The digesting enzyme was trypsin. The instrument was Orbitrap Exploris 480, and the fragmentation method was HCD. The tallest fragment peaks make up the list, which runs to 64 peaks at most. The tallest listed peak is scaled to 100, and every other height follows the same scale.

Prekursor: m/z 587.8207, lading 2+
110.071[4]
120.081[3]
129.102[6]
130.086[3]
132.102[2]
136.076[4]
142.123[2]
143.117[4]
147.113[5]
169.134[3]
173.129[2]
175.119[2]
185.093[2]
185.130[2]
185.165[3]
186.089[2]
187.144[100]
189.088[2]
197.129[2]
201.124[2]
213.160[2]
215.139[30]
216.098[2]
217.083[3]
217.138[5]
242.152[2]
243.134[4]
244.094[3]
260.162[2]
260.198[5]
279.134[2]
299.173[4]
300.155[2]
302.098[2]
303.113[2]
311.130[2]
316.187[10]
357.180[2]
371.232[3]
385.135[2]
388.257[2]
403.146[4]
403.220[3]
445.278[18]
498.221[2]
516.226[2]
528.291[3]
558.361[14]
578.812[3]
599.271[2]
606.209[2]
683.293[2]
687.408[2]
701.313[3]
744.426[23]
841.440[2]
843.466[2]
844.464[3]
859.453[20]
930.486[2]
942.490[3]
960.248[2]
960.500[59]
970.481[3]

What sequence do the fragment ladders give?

The neutral mass of the precursor (m/z 587.8207, 2+) is 1173.627 Da.

y ions: C-terminus first, starting mass water plus a proton (19.018):
y1 147.113: +128.095 = K
y2 260.198: +113.085 = L/I
y3 388.257: +128.059 = Q
y4 445.278: +57.021 = G
y5 558.361: +113.083 = L/I
y6 687.408: +129.047 = E
y7 744.426: +57.018 = G
y8 859.453: +115.027 = D
y9 960.500: +101.047 = T
From the last y ion to the intact peptide (MH+): 214.13 = maybe L/I + T; order not shown

b ions: N-terminus first, starting mass one proton (1.007):
b2 215.139: +214.132 = maybe L/I + T; order not shown
b3 316.187: +101.048 = T

Combined: [gap 214.132]TDGELGQLK. These steps give only the mass of each gap. Each L may be isoleucine.

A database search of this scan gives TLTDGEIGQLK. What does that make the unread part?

Gap 214.132 -> TL (214.132)
The whole peptide comes to 1173.624 Da, against 1173.627 measured.

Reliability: 99%
Assigned peaks:
m/z 147.113: y1
m/z 260.198: y2
m/z 388.257: y3
m/z 445.278: y4
m/z 558.361: y5
m/z 687.408: y6
m/z 744.426: y7
m/z 859.453: y8
m/z 960.500: y9
m/z 215.139: b2
m/z 316.187: b3
m/z 129.102: y1-H2O
m/z 130.086: y1-NH3
m/z 371.232: y3-NH3
m/z 841.440: y8-H2O
m/z 942.490: y9-H2O
m/z 528.291: y10-H2O++
m/z 197.129: b2-H2O
m/z 599.271: b6-H2O
m/z 187.144: a2
m/z 578.812: parent-H2O++
m/z 186.089: int(GQ)
m/z 189.088: int(TD-CO)
m/z 217.083: int(TD)
m/z 242.152: int(QL)
m/z 243.134: int(EI)
m/z 299.173: int(IGQ)
m/z 300.155: int(GEI)
m/z 302.098: int(DGE)
m/z 357.180: int(GEIG)
m/z 403.146: int(TDGE)